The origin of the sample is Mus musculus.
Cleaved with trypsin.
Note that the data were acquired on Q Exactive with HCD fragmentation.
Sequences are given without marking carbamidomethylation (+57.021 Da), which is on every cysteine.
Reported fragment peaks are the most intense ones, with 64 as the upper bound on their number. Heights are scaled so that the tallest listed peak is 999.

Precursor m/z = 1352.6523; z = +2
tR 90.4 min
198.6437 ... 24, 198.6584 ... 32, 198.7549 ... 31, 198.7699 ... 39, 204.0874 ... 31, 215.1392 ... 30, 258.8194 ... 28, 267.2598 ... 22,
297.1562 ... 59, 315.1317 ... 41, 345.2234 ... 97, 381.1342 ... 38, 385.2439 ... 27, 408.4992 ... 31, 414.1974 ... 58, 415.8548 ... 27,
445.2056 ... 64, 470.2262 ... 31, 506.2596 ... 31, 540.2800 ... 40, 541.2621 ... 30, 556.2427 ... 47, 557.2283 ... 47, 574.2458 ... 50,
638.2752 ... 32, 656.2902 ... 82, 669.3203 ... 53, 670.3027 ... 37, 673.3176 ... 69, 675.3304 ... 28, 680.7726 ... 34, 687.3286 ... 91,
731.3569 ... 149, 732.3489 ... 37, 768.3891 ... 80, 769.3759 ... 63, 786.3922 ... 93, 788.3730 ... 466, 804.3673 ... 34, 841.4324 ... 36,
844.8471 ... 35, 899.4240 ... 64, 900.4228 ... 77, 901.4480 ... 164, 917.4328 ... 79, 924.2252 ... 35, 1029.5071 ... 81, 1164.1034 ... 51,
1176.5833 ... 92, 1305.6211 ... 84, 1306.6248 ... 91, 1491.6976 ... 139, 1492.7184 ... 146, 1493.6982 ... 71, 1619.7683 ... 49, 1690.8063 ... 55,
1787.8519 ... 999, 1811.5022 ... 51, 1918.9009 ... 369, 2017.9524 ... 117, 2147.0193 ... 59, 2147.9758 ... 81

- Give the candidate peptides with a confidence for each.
  ITGTNAEVMPAQWEFQIGPCEGIR
How sure: high

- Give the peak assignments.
  m/z 215.14: b2
m/z 297.16: internal PAQ
m/z 315.13: internal NAE
m/z 345.22: y3
m/z 414.20: internal NAEV
m/z 470.23: b5-NH3
m/z 540.28: b6-H2O
m/z 541.26: b6-NH3
m/z 669.32: b7-H2O
m/z 670.30: b7-NH3
m/z 687.33: b7
m/z 731.36: y6
m/z 768.39: b8-H2O
m/z 769.38: b8-NH3
m/z 786.39: b8
m/z 788.37: y7
m/z 899.42: b9-H2O
m/z 900.42: b9-NH3
m/z 901.45: y8
m/z 917.43: b9
m/z 1029.51: y9
m/z 1176.58: y10
m/z 1305.62: y11
m/z 1306.62: y11 iso1
m/z 1491.70: y12
m/z 1619.77: y13
m/z 1690.81: y14
m/z 1787.85: y15
m/z 1918.90: y16
m/z 2017.95: y17
m/z 2147.02: y18

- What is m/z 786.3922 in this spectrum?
  The peak at m/z 786.3922 is assigned to b8, which represents the first 8 residues (ITGTNAEV), charge 1+.

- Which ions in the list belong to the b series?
  b2, b7, b8 and b9.

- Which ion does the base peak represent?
  That peak, m/z 1787.8519, is y15: the last 15 residues (PAQWEFQIGPCEGIR), charge 1+.